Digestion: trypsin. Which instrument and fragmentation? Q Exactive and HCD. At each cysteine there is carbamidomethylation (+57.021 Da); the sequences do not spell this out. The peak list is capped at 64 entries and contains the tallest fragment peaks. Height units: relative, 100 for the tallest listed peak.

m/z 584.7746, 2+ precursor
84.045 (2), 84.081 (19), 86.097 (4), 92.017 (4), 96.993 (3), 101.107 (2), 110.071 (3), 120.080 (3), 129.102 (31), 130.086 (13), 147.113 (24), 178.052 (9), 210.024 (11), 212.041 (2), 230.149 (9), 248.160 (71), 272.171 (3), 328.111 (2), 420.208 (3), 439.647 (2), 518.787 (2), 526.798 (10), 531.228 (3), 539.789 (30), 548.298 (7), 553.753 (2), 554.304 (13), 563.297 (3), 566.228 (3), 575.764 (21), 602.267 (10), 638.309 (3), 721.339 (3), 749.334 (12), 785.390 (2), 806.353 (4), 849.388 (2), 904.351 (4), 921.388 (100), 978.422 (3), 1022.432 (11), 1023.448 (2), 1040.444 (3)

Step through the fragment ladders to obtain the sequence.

Precursor m/z 584.7746 at 2+ works out to 1167.535 Da neutral mass.

y series from the C-terminal end, starting value H2O + H+ (19.018):
y1 147.113: +128.095 = K
y2 248.160: +101.047 = T
y4 420.208: +172.048 = possibly D + G
y6 638.309: +218.101 = possibly A + F
Remainder from the last y ion to MH+: 530.23 = a gap of unknown composition

b series, read from the N-terminus, beginning at a proton (1.007):
b ion 531.228: +530.221 = a gap of unknown composition
b ion 602.267: +71.039 = A
b ion 749.334: +147.067 = F
b ion 806.353: +57.019 = G
b ion 921.388: +115.035 = D
b ion 1022.432: +101.044 = T
Gap between the last b ion and the whole peptide (MH+, less water): 128.10 = K

Reading, N- to C-terminus: [530.221]AFGDTK (unresolved stretches are given as masses).

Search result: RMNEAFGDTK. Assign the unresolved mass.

RMNE accounts for the 530.221 gap (calc. 530.227).
Calculated mass 1167.534 Da; observed 1167.535 Da.

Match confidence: 99%
Fragment annotation: imm. E-H2O at 84.045 | imm. K-NH3 at 84.081 | imm. K at 101.107 | imm. F at 120.080 | y1-H2O+ at 129.102 | y1-NH3+ at 130.086 | y1+ at 147.113 | y2-H2O+ at 230.149 | y2+ at 248.160 | y4+ at 420.208 | b4+ at 531.228 | precursor-H2O++ at 575.764 | b5+ at 602.267 | y6+ at 638.309 | a6+ at 721.339 | b6+ at 749.334 | b7+ at 806.353 | b8-NH3+ at 904.351 | b8+ at 921.388 | b9+ at 1022.432